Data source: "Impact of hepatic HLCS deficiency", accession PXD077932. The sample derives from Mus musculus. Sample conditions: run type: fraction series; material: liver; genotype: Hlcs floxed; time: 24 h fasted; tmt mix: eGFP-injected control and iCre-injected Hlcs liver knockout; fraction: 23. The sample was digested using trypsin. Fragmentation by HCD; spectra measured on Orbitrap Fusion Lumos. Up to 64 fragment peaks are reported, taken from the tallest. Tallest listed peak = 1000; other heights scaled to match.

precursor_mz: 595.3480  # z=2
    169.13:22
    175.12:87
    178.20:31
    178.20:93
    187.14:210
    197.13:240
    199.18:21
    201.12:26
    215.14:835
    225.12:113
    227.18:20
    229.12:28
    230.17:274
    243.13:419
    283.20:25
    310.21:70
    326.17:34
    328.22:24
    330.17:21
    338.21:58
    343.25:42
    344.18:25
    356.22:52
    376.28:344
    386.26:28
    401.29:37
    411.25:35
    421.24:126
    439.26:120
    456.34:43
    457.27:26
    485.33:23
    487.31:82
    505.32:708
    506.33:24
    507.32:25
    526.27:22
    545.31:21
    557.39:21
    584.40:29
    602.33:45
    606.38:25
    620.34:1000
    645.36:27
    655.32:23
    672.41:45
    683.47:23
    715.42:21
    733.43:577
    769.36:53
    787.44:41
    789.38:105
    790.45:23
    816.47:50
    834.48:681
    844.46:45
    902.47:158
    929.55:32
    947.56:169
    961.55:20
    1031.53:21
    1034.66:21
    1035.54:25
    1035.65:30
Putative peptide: ELLTLDEK(tmt) (confidence 99%)
Mods: a TMT 6/10/11-plex tag on K8; Formula: C50[13C]4H93N10[15N]O18; Theoretical neutral mass: 1188.6805 Da; Share of listed intensity explained: 74%; Cleavages seen: 6 of 7; Source protein: Small ribosomal subunit protein uS4 (Rps9, Q6ZWN5); Protein's organism: Mus musculus
Peak labels:
    169.13:22 ?
    175.12:87 ?
    178.20:31 ?
    178.20:93 ?
    187.14:210 ?
    197.13:240 ?
    199.18:21 int(LL-CO)
    201.12:26 int(LD-CO)
    215.14:835 a2
    225.12:113 b2-H2O
    227.18:20 int(LL)
    229.12:28 int(LD)
    230.17:274 whole tag
    243.13:419 b2
    283.20:25 ?
    310.21:70 ?
    326.17:34 ?
    328.22:24 a3
    330.17:21 int(TLD)
    338.21:58 b3-H2O
    343.25:42 ?
    344.18:25 ?
    356.22:52 b3
    376.28:344 y1
    386.26:28 ?
    401.29:37 ?
    411.25:35 ?
    421.24:126 ?
    439.26:120 b4-H2O
    456.34:43 ?
    457.27:26 b4
    485.33:23 ?
    487.31:82 y2-H2O
    505.32:708 y2
    506.33:24 ?
    507.32:25 ?
    526.27:22 ?
    545.31:21 ?
    557.39:21 ?
    584.40:29 ?
    602.33:45 y3-H2O
    606.38:25 ?
    620.34:1000 y3
    645.36:27 ?
    655.32:23 ?
    672.41:45 ?
    683.47:23 ?
    715.42:21 y4-H2O
    733.43:577 y4
    769.36:53 ?
    787.44:41 ?
    789.38:105 ?
    790.45:23 ?
    816.47:50 y5-H2O
    834.48:681 y5
    844.46:45 ?
    902.47:158 ?
    929.55:32 y6-H2O
    947.56:169 y6
    961.55:20 ?
    1031.53:21 ?
    1034.66:21 ?
    1035.54:25 ?
    1035.65:30 ?